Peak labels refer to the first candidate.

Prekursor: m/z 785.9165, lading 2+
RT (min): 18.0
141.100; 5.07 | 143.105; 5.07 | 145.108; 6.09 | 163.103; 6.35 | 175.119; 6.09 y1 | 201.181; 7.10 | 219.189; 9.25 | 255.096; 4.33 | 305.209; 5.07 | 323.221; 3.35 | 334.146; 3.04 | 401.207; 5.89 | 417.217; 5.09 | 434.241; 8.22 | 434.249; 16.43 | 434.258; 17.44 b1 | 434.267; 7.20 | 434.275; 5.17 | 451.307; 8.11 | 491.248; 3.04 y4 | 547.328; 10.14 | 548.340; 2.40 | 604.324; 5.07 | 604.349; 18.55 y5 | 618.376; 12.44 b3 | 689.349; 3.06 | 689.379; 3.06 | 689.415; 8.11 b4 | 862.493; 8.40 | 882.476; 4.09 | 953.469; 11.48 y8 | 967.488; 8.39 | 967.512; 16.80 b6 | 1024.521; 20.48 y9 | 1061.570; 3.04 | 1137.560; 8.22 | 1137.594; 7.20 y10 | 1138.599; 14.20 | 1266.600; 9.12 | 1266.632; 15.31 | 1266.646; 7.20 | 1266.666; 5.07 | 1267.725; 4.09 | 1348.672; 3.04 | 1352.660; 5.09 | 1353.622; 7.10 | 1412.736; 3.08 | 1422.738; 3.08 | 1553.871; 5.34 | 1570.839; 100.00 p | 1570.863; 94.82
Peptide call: (itraq8)-EIAAYDIQTSR
Confidence: near certain, 99%
Modifications: an iTRAQ 8-plex tag on the N-terminus | Molecular formula: C61[13C]7H111N18[15N]O23 | Theoretical neutral mass: 1569.8305 Da | Mass error: -7.7 ppm | Explained intensity: 39% | Backbone bonds with an ion: 7 of 10 | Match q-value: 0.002 | Order taken from the database: Y5-D6, Q8-S10

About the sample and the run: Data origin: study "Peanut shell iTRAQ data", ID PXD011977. Derived from Arachis hypogaea. Experimental condition: run type: fraction series; material: shell; extract: high-pH reversed-phase peptide fraction; itraq channels: mixed treatment conditions. The enzyme used for digestion was trypsin. Note that the instrument was TripleTOF 5600.